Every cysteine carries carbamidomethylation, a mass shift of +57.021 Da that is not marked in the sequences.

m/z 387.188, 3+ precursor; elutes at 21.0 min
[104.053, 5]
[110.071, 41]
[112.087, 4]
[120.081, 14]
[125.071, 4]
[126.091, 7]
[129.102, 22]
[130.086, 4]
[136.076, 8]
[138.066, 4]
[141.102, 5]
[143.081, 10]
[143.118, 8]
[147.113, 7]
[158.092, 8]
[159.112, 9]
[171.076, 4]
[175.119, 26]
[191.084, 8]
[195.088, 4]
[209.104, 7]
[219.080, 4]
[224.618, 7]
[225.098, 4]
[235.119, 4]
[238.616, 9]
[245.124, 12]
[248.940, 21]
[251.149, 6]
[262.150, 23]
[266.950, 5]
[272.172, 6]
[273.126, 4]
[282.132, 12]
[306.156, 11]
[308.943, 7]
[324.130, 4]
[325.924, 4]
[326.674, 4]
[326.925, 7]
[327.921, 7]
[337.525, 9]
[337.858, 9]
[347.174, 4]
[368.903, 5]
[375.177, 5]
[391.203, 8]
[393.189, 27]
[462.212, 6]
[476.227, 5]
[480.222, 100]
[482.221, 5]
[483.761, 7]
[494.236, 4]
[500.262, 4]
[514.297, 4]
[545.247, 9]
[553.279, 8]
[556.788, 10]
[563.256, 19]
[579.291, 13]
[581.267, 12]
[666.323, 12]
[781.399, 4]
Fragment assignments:
y(1)+: 175.119
y(2)+: 262.150
y(4)+: 480.222
y(5)+: 579.291
y(6)+: 666.323
b(3)+: 306.156
b(4)+: 393.189
b(5)+: 494.236
b(6)+: 581.267
y(1)-NH3+: 158.092
y(2)-NH3+: 245.124
y(4)-H2O+: 462.212
b(4)-H2O+: 375.177
b(5)-H2O+: 476.227
b(5)-H2O++: 238.616
b(6)-H2O+: 563.256
b(6)-H2O++: 282.132
a(2)+: 141.102
SM-CO internal: 191.084
AH internal: 209.104
SM internal: 219.080
HS internal: 225.098
immonium M: 104.053
immonium H: 110.071
immonium R-NH3: 112.087
Candidates:
* PAHSTSVSMSR (very strong)
PTMs: none | Molecular formula: C46H78N16O17S | Calculated mass: 1158.5452 Da | Cleavages seen: 7 of 10 | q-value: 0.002 | Protein's organism: Homo sapiens | Precursor neutral mass: 1158.542 Da

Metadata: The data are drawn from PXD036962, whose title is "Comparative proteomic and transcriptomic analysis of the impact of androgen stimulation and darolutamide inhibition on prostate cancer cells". The biological material was derived from Homo sapiens. Sample conditions: strain: VCaP; material: prostate cancer cell line. Digestion enzyme: trypsin. Data were collected with HCD fragmentation on Q Exactive Plus.